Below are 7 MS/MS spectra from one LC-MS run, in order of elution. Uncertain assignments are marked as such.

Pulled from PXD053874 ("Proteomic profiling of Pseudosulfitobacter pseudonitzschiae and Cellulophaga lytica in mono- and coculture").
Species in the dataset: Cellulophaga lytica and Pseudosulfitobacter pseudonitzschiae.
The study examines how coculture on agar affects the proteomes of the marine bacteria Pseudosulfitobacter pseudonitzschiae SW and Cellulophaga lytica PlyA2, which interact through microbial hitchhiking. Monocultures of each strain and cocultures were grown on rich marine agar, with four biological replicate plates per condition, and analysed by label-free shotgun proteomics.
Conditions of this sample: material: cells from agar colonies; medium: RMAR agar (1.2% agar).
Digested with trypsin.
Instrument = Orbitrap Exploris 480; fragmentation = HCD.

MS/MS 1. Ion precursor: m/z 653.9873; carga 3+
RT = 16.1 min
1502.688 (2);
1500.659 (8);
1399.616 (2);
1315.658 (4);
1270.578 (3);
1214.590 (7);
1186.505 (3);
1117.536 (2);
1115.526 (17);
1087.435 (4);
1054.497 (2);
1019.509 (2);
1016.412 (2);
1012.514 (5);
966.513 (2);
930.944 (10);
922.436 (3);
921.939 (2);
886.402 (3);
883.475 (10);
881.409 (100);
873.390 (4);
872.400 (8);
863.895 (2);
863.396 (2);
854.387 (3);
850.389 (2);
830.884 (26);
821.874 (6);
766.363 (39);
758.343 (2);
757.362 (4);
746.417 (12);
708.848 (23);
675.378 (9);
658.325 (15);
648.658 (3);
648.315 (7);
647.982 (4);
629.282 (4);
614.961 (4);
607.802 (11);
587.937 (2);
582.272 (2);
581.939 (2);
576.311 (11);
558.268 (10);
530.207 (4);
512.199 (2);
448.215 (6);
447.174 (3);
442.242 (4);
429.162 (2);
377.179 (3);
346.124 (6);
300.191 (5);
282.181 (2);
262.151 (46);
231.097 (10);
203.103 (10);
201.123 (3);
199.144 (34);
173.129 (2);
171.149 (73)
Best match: VVTEDTTVCEHAVKADSR
Certainty: very likely
Taxon: Cellulophaga lytica
Peak assignments:
1502.688 (2) "?";
1500.659 (8) "?";
1399.616 (2) "?";
1315.658 (4) "?";
1270.578 (3) "?";
1214.590 (7) "y11";
1186.505 (3) "?";
1117.536 (2) "?";
1115.526 (17) "y10";
1087.435 (4) "?";
1054.497 (2) "?";
1019.509 (2) "?";
1016.412 (2) "?";
1012.514 (5) "y9";
966.513 (2) "?";
930.944 (10) "y17++";
922.436 (3) "y17-NH3++";
921.939 (2) "y17-H2O++";
886.402 (3) "?";
883.475 (10) "y8";
881.409 (100) "y16++";
873.390 (4) "?";
872.400 (8) "y16-H2O++";
863.895 (2) "?";
863.396 (2) "?";
854.387 (3) "?";
850.389 (2) "?";
830.884 (26) "y15++";
821.874 (6) "y15-H2O++";
766.363 (39) "y14++";
758.343 (2) "?";
757.362 (4) "y14-H2O++";
746.417 (12) "y7";
708.848 (23) "y13++";
675.378 (9) "y6";
658.325 (15) "y12++";
648.658 (3) "?";
648.315 (7) "parent-NH3+++";
647.982 (4) "parent-H2O+++";
629.282 (4) "?";
614.961 (4) "?";
607.802 (11) "y11++";
587.937 (2) "y16+++";
582.272 (2) "?";
581.939 (2) "?";
576.311 (11) "y5";
558.268 (10) "y10++";
530.207 (4) "?";
512.199 (2) "?";
448.215 (6) "y4";
447.174 (3) "internal TEDT";
442.242 (4) "y8++";
429.162 (2) "?";
377.179 (3) "y3";
346.124 (6) "internal TED";
300.191 (5) "b3";
282.181 (2) "b3-H2O";
262.151 (46) "y2";
231.097 (10) "internal TE";
203.103 (10) "internal TT";
201.123 (3) "internal VT";
199.144 (34) "b2";
173.129 (2) "internal VT-CO";
171.149 (73) "a2"

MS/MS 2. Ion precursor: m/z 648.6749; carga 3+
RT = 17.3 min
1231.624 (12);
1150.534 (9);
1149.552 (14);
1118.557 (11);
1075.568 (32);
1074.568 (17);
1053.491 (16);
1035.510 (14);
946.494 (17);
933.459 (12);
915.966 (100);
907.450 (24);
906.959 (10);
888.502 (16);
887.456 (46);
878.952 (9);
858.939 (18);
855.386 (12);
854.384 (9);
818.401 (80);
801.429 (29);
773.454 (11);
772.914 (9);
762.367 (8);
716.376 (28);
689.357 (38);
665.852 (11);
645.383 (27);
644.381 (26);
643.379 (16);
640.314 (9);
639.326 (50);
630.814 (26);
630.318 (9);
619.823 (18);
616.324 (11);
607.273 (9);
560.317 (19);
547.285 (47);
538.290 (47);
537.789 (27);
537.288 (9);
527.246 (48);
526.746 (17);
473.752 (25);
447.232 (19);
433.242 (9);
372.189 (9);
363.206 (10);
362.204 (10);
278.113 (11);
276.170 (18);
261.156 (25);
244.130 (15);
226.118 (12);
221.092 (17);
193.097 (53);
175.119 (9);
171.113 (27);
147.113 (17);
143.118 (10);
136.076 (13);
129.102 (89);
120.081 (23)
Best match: LGGN[+0.9840]GLTVINNKKEDENK
Certainty: near certain
Modifications: deamidation on N4
Precursor mass error: +3.5 ppm
Cleavages seen: 12 of 17
Taxon: Cellulophaga lytica
Residues whose order the peaks leave open: N10-K12, K13-E16
Peak assignments:
1231.624 (12) "y10";
1150.534 (9) "?";
1149.552 (14) "?";
1118.557 (11) "y9";
1075.568 (32) "?";
1074.568 (17) "?";
1053.491 (16) "?";
1035.510 (14) "?";
946.494 (17) "?";
933.459 (12) "?";
915.966 (100) "y17++";
907.450 (24) "y17-NH3++";
906.959 (10) "y17-H2O++";
888.502 (16) "?";
887.456 (46) "y16++";
878.952 (9) "y16-NH3++";
858.939 (18) "y15++";
855.386 (12) "?";
854.384 (9) "?";
818.401 (80) "?";
801.429 (29) "y14++";
773.454 (11) "?";
772.914 (9) "y13++";
762.367 (8) "y6";
716.376 (28) "y12++";
689.357 (38) "?";
665.852 (11) "y11++";
645.383 (27) "?";
644.381 (26) "?";
643.379 (16) "?";
640.314 (9) "?";
639.326 (50) "?";
630.814 (26) "?";
630.318 (9) "?";
619.823 (18) "?";
616.324 (11) "y10++";
607.273 (9) "?";
560.317 (19) "?";
547.285 (47) "?";
538.290 (47) "?";
537.789 (27) "?";
537.288 (9) "?";
527.246 (48) "?";
526.746 (17) "?";
473.752 (25) "?";
447.232 (19) "?";
433.242 (9) "?";
372.189 (9) "y3-H2O";
363.206 (10) "?";
362.204 (10) "?";
278.113 (11) "?";
276.170 (18) "?";
261.156 (25) "y2";
244.130 (15) "y2-NH3";
226.118 (12) "?";
221.092 (17) "?";
193.097 (53) "?";
175.119 (9) "?";
171.113 (27) "b2";
147.113 (17) "y1";
143.118 (10) "a2";
136.076 (13) "?";
129.102 (89) "y1-H2O";
120.081 (23) "?"

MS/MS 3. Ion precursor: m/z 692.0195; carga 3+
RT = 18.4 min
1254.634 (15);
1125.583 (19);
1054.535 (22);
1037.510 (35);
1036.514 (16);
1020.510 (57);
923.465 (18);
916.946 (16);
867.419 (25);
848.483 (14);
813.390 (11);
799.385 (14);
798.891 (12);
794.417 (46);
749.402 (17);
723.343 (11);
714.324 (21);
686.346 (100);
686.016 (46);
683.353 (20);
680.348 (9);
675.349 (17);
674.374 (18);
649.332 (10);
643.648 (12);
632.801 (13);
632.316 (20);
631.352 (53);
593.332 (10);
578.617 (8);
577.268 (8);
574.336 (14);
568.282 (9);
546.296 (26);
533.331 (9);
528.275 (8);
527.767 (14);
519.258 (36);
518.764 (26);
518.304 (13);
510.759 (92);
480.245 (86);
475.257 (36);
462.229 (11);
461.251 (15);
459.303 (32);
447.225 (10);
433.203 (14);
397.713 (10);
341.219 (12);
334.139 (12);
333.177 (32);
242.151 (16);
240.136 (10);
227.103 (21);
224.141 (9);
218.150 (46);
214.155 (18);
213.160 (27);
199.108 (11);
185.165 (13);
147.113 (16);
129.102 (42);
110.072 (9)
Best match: QLVHFDKADPEYGN[+0.9840]GVRK
Certainty: near certain
Modifications: deamidation on N14
Precursor mass error: +4.2 ppm
Cleavages seen: 12 of 17
Taxon: Cellulophaga lytica
Residues whose order the peaks leave open: F5-A8, G15-R17
Peak assignments:
1254.634 (15) "?";
1125.583 (19) "?";
1054.535 (22) "b9";
1037.510 (35) "b9-NH3";
1036.514 (16) "b9-H2O";
1020.510 (57) "y9";
923.465 (18) "y8";
916.946 (16) "y16++";
867.419 (25) "y15++";
848.483 (14) "?";
813.390 (11) "?";
799.385 (14) "?";
798.891 (12) "y14++";
794.417 (46) "y7";
749.402 (17) "?";
723.343 (11) "b6-NH3";
714.324 (21) "?";
686.346 (100) "parent-NH3+++";
686.016 (46) "parent-H2O+++";
683.353 (20) "?";
680.348 (9) "?";
675.349 (17) "?";
674.374 (18) "?";
649.332 (10) "y17+++";
643.648 (12) "?";
632.801 (13) "?";
632.316 (20) "b11-NH3++";
631.352 (53) "y6";
593.332 (10) "?";
578.617 (8) "y15+++";
577.268 (8) "?";
574.336 (14) "y5";
568.282 (9) "y10++";
546.296 (26) "?";
533.331 (9) "?";
528.275 (8) "?";
527.767 (14) "b9++";
519.258 (36) "b9-NH3++";
518.764 (26) "b9-H2O++";
518.304 (13) "?";
510.759 (92) "y9++";
480.245 (86) "?";
475.257 (36) "?";
462.229 (11) "y8++";
461.251 (15) "b4-NH3";
459.303 (32) "y4";
447.225 (10) "?";
433.203 (14) "?";
397.713 (10) "y7++";
341.219 (12) "b3";
334.139 (12) "?";
333.177 (32) "?";
242.151 (16) "b2";
240.136 (10) "?";
227.103 (21) "internal PE";
224.141 (9) "b2-H2O";
218.150 (46) "?";
214.155 (18) "a2";
213.160 (27) "internal LV";
199.108 (11) "internal PE-CO";
185.165 (13) "internal LV-CO";
147.113 (16) "y1";
129.102 (42) "y1-H2O";
110.072 (9) "imm(H)"

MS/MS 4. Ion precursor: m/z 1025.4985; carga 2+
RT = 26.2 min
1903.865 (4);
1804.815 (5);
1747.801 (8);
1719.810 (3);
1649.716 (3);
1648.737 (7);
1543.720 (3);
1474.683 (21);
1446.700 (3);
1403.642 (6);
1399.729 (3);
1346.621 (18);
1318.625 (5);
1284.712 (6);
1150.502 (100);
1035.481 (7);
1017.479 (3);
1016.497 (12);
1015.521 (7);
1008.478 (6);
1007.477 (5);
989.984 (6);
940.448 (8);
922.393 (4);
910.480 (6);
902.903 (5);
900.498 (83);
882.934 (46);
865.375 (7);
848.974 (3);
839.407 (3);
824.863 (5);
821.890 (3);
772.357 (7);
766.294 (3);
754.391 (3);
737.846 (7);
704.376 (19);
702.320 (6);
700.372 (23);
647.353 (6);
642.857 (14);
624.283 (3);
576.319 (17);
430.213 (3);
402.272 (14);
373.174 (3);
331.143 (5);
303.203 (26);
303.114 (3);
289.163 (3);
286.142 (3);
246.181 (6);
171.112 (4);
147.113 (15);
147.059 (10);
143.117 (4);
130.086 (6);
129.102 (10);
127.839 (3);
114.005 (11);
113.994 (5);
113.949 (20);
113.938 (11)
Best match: AVDSYDDRIDPVGAC[+71.0371]VGVK
Certainty: very likely
Taxon: Cellulophaga lytica
Peak assignments:
1903.865 (4) "b18";
1804.815 (5) "b17";
1747.801 (8) "b16";
1719.810 (3) "a16";
1649.716 (3) "?";
1648.737 (7) "b15";
1543.720 (3) "?";
1474.683 (21) "b14";
1446.700 (3) "?";
1403.642 (6) "b13";
1399.729 (3) "y13";
1346.621 (18) "b12";
1318.625 (5) "a12";
1284.712 (6) "y12";
1150.502 (100) "b10";
1035.481 (7) "b9";
1017.479 (3) "?";
1016.497 (12) "parent-H2O++";
1015.521 (7) "y10";
1008.478 (6) "?";
1007.477 (5) "a9";
989.984 (6) "y18++";
940.448 (8) "y17++";
922.393 (4) "b8";
910.480 (6) "?";
902.903 (5) "b17++";
900.498 (83) "y9";
882.934 (46) "y16++";
865.375 (7) "?";
848.974 (3) "?";
839.407 (3) "y15++";
824.863 (5) "b15++";
821.890 (3) "?";
772.357 (7) "?";
766.294 (3) "b7";
754.391 (3) "?";
737.846 (7) "b14++";
704.376 (19) "y7";
702.320 (6) "b13++";
700.372 (23) "y13++";
647.353 (6) "y6";
642.857 (14) "y12++";
624.283 (3) "b11++";
576.319 (17) "y5";
430.213 (3) "internal C[+71.0371]VGV";
402.272 (14) "y4";
373.174 (3) "b4";
331.143 (5) "internal C[+71.0371]VG";
303.203 (26) "y3";
303.114 (3) "internal GAC[+71.0371]";
289.163 (3) "?";
286.142 (3) "b3";
246.181 (6) "y2";
171.112 (4) "b2";
147.113 (15) "y1";
147.059 (10) "?";
143.117 (4) "a2";
130.086 (6) "y1-NH3";
129.102 (10) "y1-H2O";
127.839 (3) "?";
114.005 (11) "?";
113.994 (5) "?";
113.949 (20) "?";
113.938 (11) "?"

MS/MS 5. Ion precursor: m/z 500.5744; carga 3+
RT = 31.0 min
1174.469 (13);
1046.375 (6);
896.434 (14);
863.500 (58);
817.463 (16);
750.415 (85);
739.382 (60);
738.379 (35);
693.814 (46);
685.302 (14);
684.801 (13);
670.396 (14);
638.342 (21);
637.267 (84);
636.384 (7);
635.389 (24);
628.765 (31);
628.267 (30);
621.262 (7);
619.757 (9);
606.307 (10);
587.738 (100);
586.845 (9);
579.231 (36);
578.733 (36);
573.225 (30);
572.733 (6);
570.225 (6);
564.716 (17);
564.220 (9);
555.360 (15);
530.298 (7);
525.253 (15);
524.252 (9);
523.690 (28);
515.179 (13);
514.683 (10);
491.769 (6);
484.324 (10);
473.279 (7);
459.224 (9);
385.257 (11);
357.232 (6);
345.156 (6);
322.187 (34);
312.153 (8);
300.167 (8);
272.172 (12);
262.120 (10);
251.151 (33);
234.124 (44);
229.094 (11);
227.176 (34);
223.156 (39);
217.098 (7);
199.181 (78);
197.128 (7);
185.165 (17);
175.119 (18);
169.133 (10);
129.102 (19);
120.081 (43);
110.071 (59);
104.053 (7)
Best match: unidentified

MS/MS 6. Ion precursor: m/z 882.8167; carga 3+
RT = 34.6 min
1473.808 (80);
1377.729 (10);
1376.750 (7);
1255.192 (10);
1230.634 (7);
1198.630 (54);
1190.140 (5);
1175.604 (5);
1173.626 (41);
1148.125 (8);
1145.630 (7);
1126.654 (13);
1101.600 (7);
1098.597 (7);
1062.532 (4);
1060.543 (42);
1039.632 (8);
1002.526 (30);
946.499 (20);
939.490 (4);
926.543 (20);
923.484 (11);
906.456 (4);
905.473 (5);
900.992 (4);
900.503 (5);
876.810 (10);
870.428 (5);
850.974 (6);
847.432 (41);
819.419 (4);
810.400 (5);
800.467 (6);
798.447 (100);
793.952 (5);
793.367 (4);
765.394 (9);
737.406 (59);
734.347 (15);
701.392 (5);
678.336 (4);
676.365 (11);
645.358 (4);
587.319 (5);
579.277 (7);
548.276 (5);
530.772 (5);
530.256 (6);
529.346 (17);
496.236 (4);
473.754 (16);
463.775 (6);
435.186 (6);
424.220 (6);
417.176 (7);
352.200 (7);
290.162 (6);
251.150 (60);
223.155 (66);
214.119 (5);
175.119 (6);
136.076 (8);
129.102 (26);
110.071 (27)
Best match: HITVN[-17.0265]GELVNIPSYSLKPGDVVGVR
Certainty: likely
Peak assignments:
1473.808 (80) "y14";
1377.729 (10) "?";
1376.750 (7) "y13";
1255.192 (10) "y24++";
1230.634 (7) "?";
1198.630 (54) "y23++";
1190.140 (5) "y23-NH3++";
1175.604 (5) "?";
1173.626 (41) "b11";
1148.125 (8) "y22++";
1145.630 (7) "a11";
1126.654 (13) "y11";
1101.600 (7) "?";
1098.597 (7) "y21++";
1062.532 (4) "?";
1060.543 (42) "b10";
1039.632 (8) "y10";
1002.526 (30) "?";
946.499 (20) "b9";
939.490 (4) "?";
926.543 (20) "y9";
923.484 (11) "?";
906.456 (4) "?";
905.473 (5) "?";
900.992 (4) "?";
900.503 (5) "y17++";
876.810 (10) "parent-H2O+++";
870.428 (5) "?";
850.974 (6) "y16++";
847.432 (41) "b8";
819.419 (4) "?";
810.400 (5) "?";
800.467 (6) "?";
798.447 (100) "y8";
793.952 (5) "y15++";
793.367 (4) "?";
765.394 (9) "?";
737.406 (59) "y14++";
734.347 (15) "b7";
701.392 (5) "y7";
678.336 (4) "?";
676.365 (11) "internal PSYSLK";
645.358 (4) "y12++";
587.319 (5) "b11++";
579.277 (7) "?";
548.276 (5) "b5";
530.772 (5) "b10++";
530.256 (6) "?";
529.346 (17) "y5";
496.236 (4) "?";
473.754 (16) "b9++";
463.775 (6) "y9++";
435.186 (6) "internal PSYS";
424.220 (6) "b8++";
417.176 (7) "?";
352.200 (7) "b3";
290.162 (6) "?";
251.150 (60) "b2";
223.155 (66) "a2";
214.119 (5) "internal VN";
175.119 (6) "y1";
136.076 (8) "imm(Y)";
129.102 (26) "?";
110.071 (27) "imm(H)"

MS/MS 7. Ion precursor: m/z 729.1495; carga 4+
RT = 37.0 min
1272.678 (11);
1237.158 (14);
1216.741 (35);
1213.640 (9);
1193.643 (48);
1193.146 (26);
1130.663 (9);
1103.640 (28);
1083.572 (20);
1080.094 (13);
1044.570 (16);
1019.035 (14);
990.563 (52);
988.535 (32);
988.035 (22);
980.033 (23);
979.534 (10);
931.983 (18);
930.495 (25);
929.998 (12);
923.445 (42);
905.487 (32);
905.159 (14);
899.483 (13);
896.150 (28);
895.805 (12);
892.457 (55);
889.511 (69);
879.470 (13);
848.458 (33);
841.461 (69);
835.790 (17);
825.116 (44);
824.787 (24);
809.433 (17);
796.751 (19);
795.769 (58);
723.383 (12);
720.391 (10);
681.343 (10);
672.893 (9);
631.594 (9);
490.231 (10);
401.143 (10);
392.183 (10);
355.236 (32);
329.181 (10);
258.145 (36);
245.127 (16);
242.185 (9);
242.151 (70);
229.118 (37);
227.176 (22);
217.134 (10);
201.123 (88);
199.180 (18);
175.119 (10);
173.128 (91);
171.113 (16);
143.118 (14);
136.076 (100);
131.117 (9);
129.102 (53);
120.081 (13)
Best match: SIGLASPEAILAESRGEVLKPETINYR
Certainty: very likely
Modifications: none
Precursor mass error: +2.8 ppm
Cleavages seen: 10 of 26
Taxon: Cellulophaga lytica
Specificity: one end was not made by the enzyme
Residues whose order the peaks leave open: S1-I2, P7-E8, L11-K20, P21-Y26
Peak assignments:
1272.678 (11) "?";
1237.158 (14) "?";
1216.741 (35) "?";
1213.640 (9) "?";
1193.643 (48) "y21++ isotope";
1193.146 (26) "y21++";
1130.663 (9) "?";
1103.640 (28) "?";
1083.572 (20) "?";
1080.094 (13) "y19++";
1044.570 (16) "y18++";
1019.035 (14) "?";
990.563 (52) "?";
988.535 (32) "y17++ isotope";
988.035 (22) "y17++";
980.033 (23) "?";
979.534 (10) "y17-NH3++";
931.983 (18) "?";
930.495 (25) "?";
929.998 (12) "?";
923.445 (42) "?";
905.487 (32) "y25+++ isotope";
905.159 (14) "y25+++";
899.483 (13) "?";
896.150 (28) "?";
895.805 (12) "?";
892.457 (55) "y7";
889.511 (69) "?";
879.470 (13) "?";
848.458 (33) "y23+++";
841.461 (69) "?";
835.790 (17) "?";
825.116 (44) "y22+++ isotope";
824.787 (24) "y22+++";
809.433 (17) "?";
796.751 (19) "?";
795.769 (58) "y21+++";
723.383 (12) "?";
720.391 (10) "y19+++";
681.343 (10) "?";
672.893 (9) "?";
631.594 (9) "?";
490.231 (10) "?";
401.143 (10) "?";
392.183 (10) "?";
355.236 (32) "internal IGLA";
329.181 (10) "internal TIN";
258.145 (36) "b3";
245.127 (16) "?";
242.185 (9) "?";
242.151 (70) "internal GLA";
229.118 (37) "?";
227.176 (22) "?";
217.134 (10) "?";
201.123 (88) "b2";
199.180 (18) "?";
175.119 (10) "y1";
173.128 (91) "a2";
171.113 (16) "?";
143.118 (14) "?";
136.076 (100) "imm(Y)";
131.117 (9) "?";
129.102 (53) "?";
120.081 (13) "?"